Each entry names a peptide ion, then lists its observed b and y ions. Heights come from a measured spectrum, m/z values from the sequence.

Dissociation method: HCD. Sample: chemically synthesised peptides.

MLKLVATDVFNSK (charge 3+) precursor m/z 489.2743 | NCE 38
495.256 100 y4+
348.188 59 y3+
234.145 55 y2+
594.325 49 y5+
709.352 42 y6+
486.311 38 b4+
147.113 28 y1+
585.379 23 b5+
810.399 15 y7+
656.416 14 b6+
245.132 10 b2+
373.227 8 b3+
1093.589 5 y10+
881.436 5 y8+
980.505 4 y9+

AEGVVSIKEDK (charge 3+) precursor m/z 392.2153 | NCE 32
719.393 100 y6+
519.277 56 y4+
818.462 54 y7+
201.087 40 b2+
409.735 39 y7++
391.182 38 y3+
262.140 37 y2+
360.200 30 y6++
632.361 28 y5+
147.113 25 y1+
487.779 10 y9++
459.269 7 y8++
258.108 5 b3+
316.684 4 y5++
917.530 2 y8+
357.177 1 b4+
392.732 1 b8++
552.301 1 y10++
974.552 1 y9+
260.142 1 y4++
457.253 1 b9++

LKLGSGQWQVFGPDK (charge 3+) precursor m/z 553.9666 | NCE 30
563.282 100 y5+
662.351 96 y6+
416.214 62 y4+
684.404 46 b7+
790.409 34 y7+
147.113 31 y1+
976.489 27 y8+
242.186 21 b2+
870.483 21 b8+
359.193 16 y3+
499.775 15 b9++
998.542 15 b9+
549.309 12 b10++
757.394 10 b14++
488.748 10 y8++
709.857 9 y13++
435.745 8 b8++

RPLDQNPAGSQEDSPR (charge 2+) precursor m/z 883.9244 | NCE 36
359.204 100 y3+
482.272 66 b4+
1408.645 34 b13+
1285.577 26 y12+
1043.475 20 y10+
175.119 18 y1+
272.172 10 y2+
474.231 10 y4+
724.374 7 b6+
367.245 6 b3+

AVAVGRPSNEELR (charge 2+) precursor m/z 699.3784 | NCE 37
288.203 100 y2+
844.416 87 y7+
171.113 77 b2+
242.150 71 b3+
175.119 69 y1+
1110.554 62 b11+
554.341 24 b6+
981.511 23 b10+
417.246 16 y3+
614.326 10 y11++
422.712 8 y7++
1223.638 7 b12+
612.323 6 b12++
852.469 6 b9+
341.218 5 b4+
546.288 5 y4+
529.273 4 y9++
578.807 4 y10++
660.331 4 y5+
747.363 4 y6+
1057.538 3 y9+
500.762 2 y8++
663.860 2 y12++

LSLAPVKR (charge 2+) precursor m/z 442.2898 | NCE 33
499.335 100 y4+
570.372 55 y5+
175.119 50 y1+
683.456 43 y6+
770.488 43 y7+
201.123 35 b2+
250.171 27 y4++
385.748 16 y7++
285.690 15 y5++
342.232 6 y6++
303.214 5 y2+
314.207 5 b3+
402.282 4 y3+
385.245 3 b4+

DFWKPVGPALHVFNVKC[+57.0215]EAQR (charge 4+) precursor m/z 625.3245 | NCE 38
663.288 100 y5+
791.383 45 y6+
863.446 37 y15++
1151.563 36 y9+
175.119 32 y1+
374.215 31 y3+
694.349 31 y11++
503.257 30 y4+
625.819 25 y10++
576.285 21 y9++
1004.494 17 y8+
263.103 16 b2+
1250.631 15 y10+
890.451 14 y7+
834.936 12 y14++
912.981 12 y16++
396.195 11 y6++
961.507 10 y17++
449.182 10 b3+
830.420 10 b7+
463.235 9 y11+++
624.830 9 b11++
641.340 8 y17+++
575.967 8 y15+++
577.277 7 b4+
786.409 7 y13++
332.148 7 y5++
1387.690 7 y11+
750.891 6 y12++
1111.594 6 b10+
674.364 6 b12++
303.178 6 y2+
502.751 5 y8++
556.959 5 y14+++
998.509 4 b9+
918.501 4 b16++
684.039 4 y18+++
854.454 3 b15++
464.240 2 b8++

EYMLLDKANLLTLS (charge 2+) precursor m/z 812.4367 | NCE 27
219.134 100 y2+
596.308 89 b10++
703.373 81 b12++
1191.608 79 b10+
424.154 76 b3+
293.113 72 b2+
1304.692 59 b11+
1078.524 55 b9+
650.322 35 b5+
1405.740 32 b12+
320.182 31 y3+
537.238 29 b4+
974.552 29 y9+
652.850 28 b11++
1087.636 20 y10+

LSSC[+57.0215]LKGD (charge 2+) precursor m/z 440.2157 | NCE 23
766.340 100 y7+
679.308 84 y6+
201.123 39 b2+
592.276 21 y5+
319.161 19 y3+
432.245 19 y4+
383.674 14 y7++
340.158 12 y6++
448.186 11 b4+
191.066 8 y2+
134.045 6 y1+
296.642 3 y5++
561.270 2 b5+
746.387 2 b7+
373.697 2 b7++
689.365 2 b6+

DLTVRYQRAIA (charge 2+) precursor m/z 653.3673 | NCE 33
595.854 100 y10++
516.783 24 b8++
229.118 20 b2+
330.166 13 b3+
552.301 11 b9++
608.844 11 b10++
721.399 10 y6+
203.139 8 y2+
539.312 6 y9++
585.336 4 b5+
488.788 4 y8++
558.336 4 y5+
439.254 2 y7++
748.399 2 b6+
876.457 2 b7+
429.234 1 b4+
438.732 1 b7++
274.176 1 y3+
976.569 1 y8+

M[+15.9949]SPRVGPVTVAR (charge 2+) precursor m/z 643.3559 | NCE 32
175.119 100 y1+
699.415 53 y7+
526.322 39 y10++
798.483 31 y8+
941.487 29 b9+
569.838 25 y11++
1111.593 18 b11+
235.075 16 b2+
642.393 15 y6+
471.247 13 b9++
1040.556 12 b10+
840.440 10 b8+
488.229 8 b4+
246.156 6 y2+
556.300 5 b11++
420.723 5 b8++
446.272 4 y4+